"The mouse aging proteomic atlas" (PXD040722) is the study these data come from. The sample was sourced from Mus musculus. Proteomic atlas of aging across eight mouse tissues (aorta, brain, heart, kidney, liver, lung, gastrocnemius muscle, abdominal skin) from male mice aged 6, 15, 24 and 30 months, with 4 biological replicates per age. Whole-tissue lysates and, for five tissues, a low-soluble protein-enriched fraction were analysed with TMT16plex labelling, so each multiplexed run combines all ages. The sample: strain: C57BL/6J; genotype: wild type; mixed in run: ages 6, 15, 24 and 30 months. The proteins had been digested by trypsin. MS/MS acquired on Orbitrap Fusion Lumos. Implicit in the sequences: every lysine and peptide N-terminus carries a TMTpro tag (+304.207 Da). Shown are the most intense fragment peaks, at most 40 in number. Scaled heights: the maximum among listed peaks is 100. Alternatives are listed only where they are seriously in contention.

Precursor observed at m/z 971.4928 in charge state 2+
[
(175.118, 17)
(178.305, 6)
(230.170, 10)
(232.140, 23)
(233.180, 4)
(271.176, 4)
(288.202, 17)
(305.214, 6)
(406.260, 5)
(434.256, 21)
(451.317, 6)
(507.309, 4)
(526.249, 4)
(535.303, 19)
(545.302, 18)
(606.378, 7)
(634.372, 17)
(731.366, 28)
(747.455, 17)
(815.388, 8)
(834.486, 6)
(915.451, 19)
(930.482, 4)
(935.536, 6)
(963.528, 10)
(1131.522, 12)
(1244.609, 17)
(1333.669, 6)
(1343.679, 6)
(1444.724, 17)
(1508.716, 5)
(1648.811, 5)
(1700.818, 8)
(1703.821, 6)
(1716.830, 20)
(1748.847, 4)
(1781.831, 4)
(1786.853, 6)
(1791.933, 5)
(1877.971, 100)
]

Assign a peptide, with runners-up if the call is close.
ETVLSEGTM[+15.9949]EQELR
Probability correct: 99%

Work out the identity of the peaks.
[(175.118, "y1"), (271.176, "y2-17"), (288.202, "y2"), (305.214, "tag ion"), (406.260, "a1"), (434.256, "b1"), (507.309, "a2"), (535.303, "b2"), (545.302, "y4"), (606.378, "a3"), (634.372, "b3"), (747.455, "b4"), (834.486, "b5"), (915.451, "y8-64"), (935.536, "a6"), (963.528, "b6"), (1131.522, "y10-64"), (1244.609, "y11-64"), (1333.669, "b10-64"), (1343.679, "y12-64"), (1444.724, "y13-64"), (1508.716, "y13")]

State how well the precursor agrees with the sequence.
Expected m/z 971.4916; deviation +1.3 ppm.

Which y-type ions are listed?
y1, y2, y4 and y13.